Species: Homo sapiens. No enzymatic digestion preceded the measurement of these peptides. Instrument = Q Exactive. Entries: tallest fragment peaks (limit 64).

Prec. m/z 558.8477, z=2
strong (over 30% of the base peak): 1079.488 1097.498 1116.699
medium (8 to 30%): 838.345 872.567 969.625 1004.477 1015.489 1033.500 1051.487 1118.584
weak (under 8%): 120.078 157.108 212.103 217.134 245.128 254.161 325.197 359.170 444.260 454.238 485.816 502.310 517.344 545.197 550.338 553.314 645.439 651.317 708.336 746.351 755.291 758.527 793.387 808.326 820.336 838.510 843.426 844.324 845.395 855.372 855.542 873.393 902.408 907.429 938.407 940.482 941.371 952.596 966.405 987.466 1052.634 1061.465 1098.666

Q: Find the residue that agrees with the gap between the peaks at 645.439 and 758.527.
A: Difference 113.088, in line with leucine or isoleucine (L/I) (residue mass 113.084).

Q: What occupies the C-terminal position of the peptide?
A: Leucine or isoleucine [L/I].

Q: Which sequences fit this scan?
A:
* FPNLKTRKL | 0.99

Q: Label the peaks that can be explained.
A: 120.078 (imm(F)), 217.134 (a(2)), 245.128 (b(2)), 359.170 (b(3)), 517.344 (y(4)), 550.338 (prec-NH3 2+), 645.439 (y(5)), 758.527 (y(6)), 855.542 (y(7)-NH3), 872.567 (y(7)), 952.596 (y(8)-NH3), 969.625 (y(8))

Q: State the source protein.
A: Protein lin-9 homolog (LIN9, Q5TKA1), residues 150 to 158.

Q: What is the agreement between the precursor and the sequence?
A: theoretical_mz=558.8480; error=-0.6 ppm.